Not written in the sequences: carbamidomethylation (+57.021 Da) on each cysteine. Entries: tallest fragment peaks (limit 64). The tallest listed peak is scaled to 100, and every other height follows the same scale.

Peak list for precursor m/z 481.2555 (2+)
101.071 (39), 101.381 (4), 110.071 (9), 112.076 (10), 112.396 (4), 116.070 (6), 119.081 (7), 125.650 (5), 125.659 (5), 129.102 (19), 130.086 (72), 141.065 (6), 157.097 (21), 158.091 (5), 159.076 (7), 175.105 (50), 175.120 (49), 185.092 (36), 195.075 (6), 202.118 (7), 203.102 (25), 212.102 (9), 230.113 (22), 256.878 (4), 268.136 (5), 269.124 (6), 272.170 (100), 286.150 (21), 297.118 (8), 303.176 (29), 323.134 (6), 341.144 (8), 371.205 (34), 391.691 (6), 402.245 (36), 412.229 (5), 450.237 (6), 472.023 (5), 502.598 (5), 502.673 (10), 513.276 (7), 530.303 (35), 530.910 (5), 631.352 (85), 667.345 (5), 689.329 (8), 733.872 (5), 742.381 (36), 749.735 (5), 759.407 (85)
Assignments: imm Q = 101.071, y1-NH3 = 158.091, a2 = 175.105, y1 = 175.120, b2-H2O = 185.092, int. TQ-CO = 202.118, b2 = 203.102, int. TQ-H2O = 212.102, int. TQ = 230.113, y2-NH3 = 286.150, y2 = 303.176, y6-H2O++ = 371.205, y3 = 402.245, y4-NH3 = 513.276, y4 = 530.303, y5 = 631.352, y6-NH3 = 742.381, y6 = 759.407
Sequence: TTQTQVQR
Probability correct: 99%
Theoretical neutral mass: 960.4989 Da
Intensity explained: 61%
Protein's organism: Homo sapiens
Neutral mass: 960.496 Da
Residues whose order the peaks leave open: none

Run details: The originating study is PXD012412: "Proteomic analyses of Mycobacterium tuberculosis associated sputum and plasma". The study's record names Mycobacterium tuberculosis and Homo sapiens. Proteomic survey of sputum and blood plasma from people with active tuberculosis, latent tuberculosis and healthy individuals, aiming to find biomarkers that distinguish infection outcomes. Sample conditions: extract: FASP tryptic digest. Enzyme used for proteolysis: trypsin. The fragmentation method was HCD, and the measurements were made on Q Exactive.